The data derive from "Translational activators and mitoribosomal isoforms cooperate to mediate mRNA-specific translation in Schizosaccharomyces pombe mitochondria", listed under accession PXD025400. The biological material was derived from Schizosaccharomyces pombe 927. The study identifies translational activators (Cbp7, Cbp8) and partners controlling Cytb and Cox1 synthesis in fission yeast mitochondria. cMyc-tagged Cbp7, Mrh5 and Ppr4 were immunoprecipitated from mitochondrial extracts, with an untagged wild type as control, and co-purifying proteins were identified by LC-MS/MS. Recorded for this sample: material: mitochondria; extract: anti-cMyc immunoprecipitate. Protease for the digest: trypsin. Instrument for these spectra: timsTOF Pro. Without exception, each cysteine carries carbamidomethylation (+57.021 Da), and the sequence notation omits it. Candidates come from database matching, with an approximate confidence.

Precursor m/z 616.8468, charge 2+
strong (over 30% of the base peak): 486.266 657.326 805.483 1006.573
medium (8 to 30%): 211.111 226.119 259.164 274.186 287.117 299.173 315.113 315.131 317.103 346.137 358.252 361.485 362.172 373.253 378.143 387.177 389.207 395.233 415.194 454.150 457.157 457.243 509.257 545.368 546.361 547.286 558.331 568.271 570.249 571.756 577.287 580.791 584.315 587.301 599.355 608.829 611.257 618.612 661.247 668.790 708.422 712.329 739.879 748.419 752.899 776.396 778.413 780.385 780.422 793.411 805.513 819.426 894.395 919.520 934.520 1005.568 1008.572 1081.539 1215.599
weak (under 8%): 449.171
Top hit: NLAEPYTLALK (very strong, 99%)
Elemental formula: C57H93N13O17
Monoisotopic mass: 1231.6812 Da
Precursor error: -1.8 ppm
Backbone bonds with an ion: 5 of 10
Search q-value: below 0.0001
Protein: Vacuolar membrane protein pep3 (pep3, O74925)
Species: Schizosaccharomyces pombe
Interpreted peaks: 211.111 -> b2-NH3+, 299.173 -> b3+, 545.368 -> y5+, 708.422 -> y6+, 805.483 -> y7+, 934.520 -> y8+, 1005.568 -> y9+